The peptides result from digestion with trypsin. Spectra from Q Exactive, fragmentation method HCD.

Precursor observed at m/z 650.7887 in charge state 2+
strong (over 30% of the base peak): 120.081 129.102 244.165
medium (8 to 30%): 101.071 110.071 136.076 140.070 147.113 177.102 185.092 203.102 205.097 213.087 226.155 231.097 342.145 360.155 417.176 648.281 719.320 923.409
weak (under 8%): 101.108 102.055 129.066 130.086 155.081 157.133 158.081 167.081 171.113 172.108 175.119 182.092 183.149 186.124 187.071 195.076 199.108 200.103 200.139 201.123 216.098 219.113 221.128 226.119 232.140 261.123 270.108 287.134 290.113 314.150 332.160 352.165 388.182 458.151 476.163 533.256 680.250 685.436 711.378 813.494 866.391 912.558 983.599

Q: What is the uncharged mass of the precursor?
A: The neutral mass is 1299.563 Da, from (m/z − 1.00728) × 2.

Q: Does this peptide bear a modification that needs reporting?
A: None.

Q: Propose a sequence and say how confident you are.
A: ETFGFADSSDPK
Assignment confidence: confident, 99%

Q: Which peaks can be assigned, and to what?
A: [(101.108, "imm(K)"), (102.055, "a1"), (120.081, "imm(F)"), (129.102, "y1-18"), (130.086, "y1-17"), (147.113, "y1"), (177.102, "internal FG-28"), (187.071, "internal AD"), (203.102, "a2"), (205.097, "internal FG"), (213.087, "b2-18"), (219.113, "internal FA"), (226.155, "y2-18"), (231.097, "b2"), (244.165, "y2"), (352.165, "internal FGF"), (360.155, "b3-18"), (417.176, "b4-18"), (533.256, "y5"), (648.281, "y6"), (719.320, "y7"), (866.391, "y8"), (923.409, "y9")]

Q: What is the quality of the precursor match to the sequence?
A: Compared with the calculated m/z (650.7882), the error amounts to +0.7 ppm.

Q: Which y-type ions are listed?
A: y1, y2, y5, y6, y7, y8 and y9.